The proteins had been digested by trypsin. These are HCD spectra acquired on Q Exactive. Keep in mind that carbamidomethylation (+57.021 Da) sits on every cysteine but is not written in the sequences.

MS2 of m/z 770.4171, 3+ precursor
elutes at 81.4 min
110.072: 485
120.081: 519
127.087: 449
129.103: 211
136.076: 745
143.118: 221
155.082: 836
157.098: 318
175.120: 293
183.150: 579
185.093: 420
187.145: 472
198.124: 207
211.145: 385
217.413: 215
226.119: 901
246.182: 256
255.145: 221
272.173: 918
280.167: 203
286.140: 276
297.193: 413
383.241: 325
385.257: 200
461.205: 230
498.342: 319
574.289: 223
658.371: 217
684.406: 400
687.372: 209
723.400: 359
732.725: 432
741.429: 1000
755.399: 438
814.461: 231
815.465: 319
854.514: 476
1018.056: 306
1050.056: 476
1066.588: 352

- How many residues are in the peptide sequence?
  19 residues in total.

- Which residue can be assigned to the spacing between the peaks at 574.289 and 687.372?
  Subtraction gives 113.083, which matches the residue mass of leucine or isoleucine (L/I) (113.084).

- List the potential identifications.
  LPSFELLHK[+114.0429]EM[+15.9949]LGGEIIPR, probability 99%

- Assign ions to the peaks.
  110.07 -> immonium H; 120.08 -> immonium F; 157.10 -> internal-PS-CO; 175.12 -> y1; 183.15 -> a2; 185.09 -> internal-PS; 211.15 -> b2; 255.15 -> y2-NH3; 272.17 -> y2; 280.17 -> b3-H2O; 385.26 -> y3; 461.21 -> internal-PSFE; 498.34 -> y4; 574.29 -> b5; 684.41 -> y6; 687.37 -> b6; 723.40 -> y12-CH4SO^2; 732.73 -> y18^3; 741.43 -> y7; 755.40 -> y12^2; 854.51 -> y8; 1018.06 -> y17-CH4SO^2; 1050.06 -> y17^2; 1066.59 -> y10-CH4SO